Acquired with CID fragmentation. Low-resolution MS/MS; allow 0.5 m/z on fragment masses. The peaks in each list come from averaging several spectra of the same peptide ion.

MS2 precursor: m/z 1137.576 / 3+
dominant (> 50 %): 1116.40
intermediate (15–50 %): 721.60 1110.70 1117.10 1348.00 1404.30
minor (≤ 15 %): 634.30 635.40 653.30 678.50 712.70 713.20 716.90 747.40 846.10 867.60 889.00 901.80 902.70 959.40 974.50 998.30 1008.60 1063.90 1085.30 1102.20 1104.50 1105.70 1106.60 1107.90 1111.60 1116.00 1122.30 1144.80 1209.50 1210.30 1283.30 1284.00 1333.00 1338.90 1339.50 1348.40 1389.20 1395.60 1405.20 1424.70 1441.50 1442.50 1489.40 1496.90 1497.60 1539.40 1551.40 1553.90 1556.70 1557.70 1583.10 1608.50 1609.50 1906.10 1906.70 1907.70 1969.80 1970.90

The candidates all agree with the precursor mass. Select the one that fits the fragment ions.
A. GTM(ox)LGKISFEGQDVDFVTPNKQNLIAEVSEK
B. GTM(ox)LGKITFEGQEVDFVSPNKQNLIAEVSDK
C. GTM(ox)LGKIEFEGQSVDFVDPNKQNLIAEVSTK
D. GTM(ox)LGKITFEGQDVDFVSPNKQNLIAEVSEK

GTM(ox)LGKIEFEGQSVDFVDPNKQNLIAEVSTK, listed as C. For the b and y ions, the match counts are 5 for A, 5 for B, 26 for C and 11 for D.

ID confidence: 99%
Fragment ions: y6 = 634.30; y9 = 974.50; y13 = 1441.50; y13 2+ = 721.60; y14 = 1556.70; y16 2+ = 901.80; y17 2+ = 959.40; y20 2+ = 1116.40; y22 2+ = 1209.50; y23 2+ = 1283.30; y24 2+ = 1348.00; y25 2+ = 1404.30; y27 2+ = 1496.90; b8 = 846.10; b10 = 1122.30; b15 = 1608.50; b18 = 1969.80; b25 2+ = 1389.20; y13 isotope = 1442.50; y14 isotope = 1557.70; b15 isotope = 1609.50; b18 isotope = 1970.90